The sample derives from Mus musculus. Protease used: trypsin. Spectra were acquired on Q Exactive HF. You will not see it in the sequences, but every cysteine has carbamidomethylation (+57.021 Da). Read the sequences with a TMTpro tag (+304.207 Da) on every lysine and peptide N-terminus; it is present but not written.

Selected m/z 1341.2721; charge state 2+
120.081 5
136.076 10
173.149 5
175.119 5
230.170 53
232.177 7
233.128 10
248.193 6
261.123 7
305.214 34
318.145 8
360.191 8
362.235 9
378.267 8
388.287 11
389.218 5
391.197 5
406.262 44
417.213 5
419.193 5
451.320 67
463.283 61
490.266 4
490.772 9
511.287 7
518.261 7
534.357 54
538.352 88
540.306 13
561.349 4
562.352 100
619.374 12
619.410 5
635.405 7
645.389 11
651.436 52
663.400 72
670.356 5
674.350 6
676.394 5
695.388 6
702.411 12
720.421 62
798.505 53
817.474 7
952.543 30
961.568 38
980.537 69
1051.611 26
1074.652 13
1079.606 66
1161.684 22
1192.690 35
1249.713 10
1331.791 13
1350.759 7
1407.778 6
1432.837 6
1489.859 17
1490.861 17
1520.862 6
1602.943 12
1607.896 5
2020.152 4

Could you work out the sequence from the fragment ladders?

The precursor m/z of 1341.2721 at charge 2+ translates to a neutral mass of 2680.530 Da.

Reading from the C-terminal end, the y series starts at water plus a proton (19.018):
y1 451.320: +432.302 = K(+304.21)
y2 538.352: +87.032 = S
y3 651.436: +113.084 = L/I
y4 798.505: +147.069 = F
y5 961.568: +163.063 = Y
y6 1074.652: +113.084 = L/I
y7 1161.684: +87.032 = S
y9 1331.791: +170.107 = possibly A + V, or G + L/I (order not shown)
y10 1432.837: +101.046 = T
y11 1489.859: +57.022 = G
y12 1602.943: +113.084 = L/I
Beyond the last y ion, up to the whole peptide (MH+): 1078.59 = an unresolved gap

The b series is read from the N-terminus and starts from a proton (1.007):
b1 406.262: +405.255 = T with the terminal +304.21
b2 463.283: +57.021 = G
b3 562.352: +99.069 = V
b4 663.400: +101.048 = T
b5 720.421: +57.021 = G
b6 817.474: +97.053 = P
b7 980.537: +163.063 = Y
b8 1079.606: +99.069 = V
b9 1192.690: +113.084 = L/I
b10 1249.713: +57.023 = G
b11 1350.759: +101.046 = T
b12 1407.778: +57.019 = G
b13 1520.862: +113.084 = L/I
b14 1607.896: +87.034 = S

The match is the peptide TGVTGPYVLGTGLSLYFLSK. Its calculated mass is 2680.534 Da. Note that the steps do not separate L from I.

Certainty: 99%
Explained peaks:
- b3, 562.352
- y2, 538.352
- b4, 663.400
- b7, 980.537
- y1, 451.320
- b8, 1079.606
- b5, 720.421
- b2, 463.283
- a3, 534.357
- y4, 798.505
- y3, 651.436
- b1, 406.262
- y5, 961.568
- b9, 1192.690
- intact tag, 305.214
- a7, 952.543
- a8, 1051.611
- y7, 1161.684
- y11 isotope, 1490.861
- y11, 1489.859
- y9, 1331.791
- y6, 1074.652
- b5-H2O, 702.411
- y12, 1602.943
- b4-H2O, 645.389
- internal-PY-CO, 233.128
- b10, 1249.713
- Y immonium, 136.076
- a1, 378.267
- internal-GPY, 318.145
- internal-PYV, 360.191
- internal-PY, 261.123
- a4, 635.405
- b6, 817.474
- b11, 1350.759
- y10, 1432.837
- b12, 1407.778
- b13, 1520.862
- F immonium, 120.081
- b14, 1607.896
- internal-GPYV, 417.213
- internal-TGPY, 419.193